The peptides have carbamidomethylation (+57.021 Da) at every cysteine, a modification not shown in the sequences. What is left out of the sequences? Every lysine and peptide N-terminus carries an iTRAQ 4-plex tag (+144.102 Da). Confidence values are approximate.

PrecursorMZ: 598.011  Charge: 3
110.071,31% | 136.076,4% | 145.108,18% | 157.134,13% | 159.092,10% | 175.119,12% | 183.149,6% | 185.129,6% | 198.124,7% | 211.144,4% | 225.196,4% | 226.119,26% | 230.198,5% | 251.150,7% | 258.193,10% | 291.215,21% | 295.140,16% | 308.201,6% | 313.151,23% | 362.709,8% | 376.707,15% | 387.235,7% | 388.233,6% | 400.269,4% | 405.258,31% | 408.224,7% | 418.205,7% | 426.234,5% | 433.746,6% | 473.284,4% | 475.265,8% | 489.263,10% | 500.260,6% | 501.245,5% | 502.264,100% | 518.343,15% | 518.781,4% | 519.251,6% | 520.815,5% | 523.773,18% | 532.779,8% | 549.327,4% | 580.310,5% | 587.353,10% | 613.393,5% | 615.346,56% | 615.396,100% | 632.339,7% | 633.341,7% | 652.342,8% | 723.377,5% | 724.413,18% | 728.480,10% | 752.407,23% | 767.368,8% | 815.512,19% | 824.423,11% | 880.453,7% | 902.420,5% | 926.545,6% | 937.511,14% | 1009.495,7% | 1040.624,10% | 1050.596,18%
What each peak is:
291.215 y1
405.258 y2
518.343 y3
615.396 y4
308.201 y4++
728.480 y5
815.512 y6
1040.624 y8
520.815 y8++
258.193 b1
387.235 b2
502.264 b3
615.346 b4
752.407 b5
376.707 b5++
489.263 b7++
532.779 b8++
388.233 y2-NH3
926.545 y7-NH3
523.773 b8-H2O++
580.310 b9-H2O++
230.198 a1
587.353 a4
724.413 a5
183.149 int(LP-CO)
198.124 int(PQ-CO)
211.144 int(LP)
226.119 int(PQ)
251.150 int(LH)
295.140 int(PQS-H2O)
313.151 int(PQS)
426.234 int(PQSL)
110.071 imm H
145.108 whole tag
Sequence: LEDLHPQSLPLNK - 99%
Modified residues: only the fixed ones; Formula: C75[13C]6H134N20[15N]2O23; Calculated monoisotopic mass: 1791.0134 Da; Bonds covered: 11 of 12; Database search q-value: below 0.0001; Source protein: Lymphocyte antigen 6 complex locus protein G5c (Ly6g5c, Q8K1T5); Precursor neutral mass: 1791.011 Da; Order taken from the database: P6-Q7

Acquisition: Source species: Mus musculus. Recorded for this sample: material: sperm; itraq mix: Cmtm4 knockout and wild type. Proteolysis was carried out with trypsin. What were the spectra measured on? Q Exactive.